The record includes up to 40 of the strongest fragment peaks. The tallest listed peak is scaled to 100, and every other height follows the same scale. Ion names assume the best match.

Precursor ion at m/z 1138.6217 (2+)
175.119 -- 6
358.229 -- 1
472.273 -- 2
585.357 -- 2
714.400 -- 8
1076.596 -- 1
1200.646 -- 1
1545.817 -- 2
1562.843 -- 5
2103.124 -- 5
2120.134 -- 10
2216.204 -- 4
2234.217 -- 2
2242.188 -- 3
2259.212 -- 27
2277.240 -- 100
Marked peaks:
175.119	y1
1076.596	y8
1562.843	y12
358.229	b1
472.273	b2
585.357	b3
714.400	b4
1200.646	b8
1545.817	y12-NH3
Best match: [TMT6plex]-QNLEPLFEQYINNLRR (confidence 0.90)
Chemical formula: C99[13C]4H163N28[15N]O29; Precursor mass error: +0.5 ppm; Explained intensity: 15%; Cleavages seen: 6 of 15; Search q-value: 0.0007

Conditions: Species of origin: Homo sapiens. Sample conditions: material: esophageal biopsy; multiplexed: Barrett's esophagus, paired adjacent normal and non-Barrett's control biopsies. The peptides come from proteins digested with trypsin. Tandem mass spectra were obtained on Q Exactive HF-X. Fragment m/z values are singly charged equivalents where a charge could be assigned, and as recorded otherwise.